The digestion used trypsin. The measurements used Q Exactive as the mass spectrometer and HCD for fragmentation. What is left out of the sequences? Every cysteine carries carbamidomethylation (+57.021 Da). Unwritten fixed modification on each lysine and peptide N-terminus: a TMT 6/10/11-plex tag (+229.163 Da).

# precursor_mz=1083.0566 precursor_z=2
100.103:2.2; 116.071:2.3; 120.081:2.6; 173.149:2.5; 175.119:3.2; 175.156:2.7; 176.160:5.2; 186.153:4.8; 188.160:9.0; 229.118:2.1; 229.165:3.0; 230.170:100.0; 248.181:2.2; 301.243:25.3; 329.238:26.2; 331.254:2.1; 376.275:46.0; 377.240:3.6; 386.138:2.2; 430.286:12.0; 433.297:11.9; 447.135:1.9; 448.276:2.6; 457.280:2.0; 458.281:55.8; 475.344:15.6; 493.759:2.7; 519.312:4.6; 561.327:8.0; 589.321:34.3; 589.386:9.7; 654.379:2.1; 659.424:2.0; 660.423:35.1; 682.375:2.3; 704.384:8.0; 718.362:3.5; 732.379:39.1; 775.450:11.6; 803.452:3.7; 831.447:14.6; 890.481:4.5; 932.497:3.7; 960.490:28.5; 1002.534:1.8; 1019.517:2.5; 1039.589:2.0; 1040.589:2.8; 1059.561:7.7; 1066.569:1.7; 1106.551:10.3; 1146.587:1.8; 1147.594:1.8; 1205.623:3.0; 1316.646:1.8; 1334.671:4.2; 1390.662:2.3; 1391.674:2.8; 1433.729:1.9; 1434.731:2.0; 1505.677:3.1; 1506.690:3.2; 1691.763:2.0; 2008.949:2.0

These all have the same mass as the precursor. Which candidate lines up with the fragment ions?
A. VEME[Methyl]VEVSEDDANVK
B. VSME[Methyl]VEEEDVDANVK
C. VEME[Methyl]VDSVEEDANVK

A
The matched b and y ions number 21 for A, 8 for B and 14 for C.

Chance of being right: 90%
Assigned peaks: whole tag (230.170) | b2 (458.281) | y1 (376.275) | b4 (732.379) | y4 (660.423) | b3 (589.321) | b6 (960.490) | b1 (329.238) | a1 (301.243) | y2 (475.344) | b5 (831.447) | a2 (430.286) | y5 (775.450) | y8 (1106.551) | y3 (589.386) | a3 (561.327) | a4 (704.384) | b7 (1059.561) | y6 (890.481) | y10 (1334.671) | a6 (932.497) | a5 (803.452) | b11 13C (1506.690) | b11 (1505.677) | y9 (1205.623) | b10 13C (1391.674) | y7 (1019.517) | b10 (1390.662) | int(VE) (229.118) | y11 13C (1434.731) | int(SEDD) (447.135) | y11 (1433.729) | b8 13C (1147.594) | y10-18 (1316.646) | b8 (1146.587)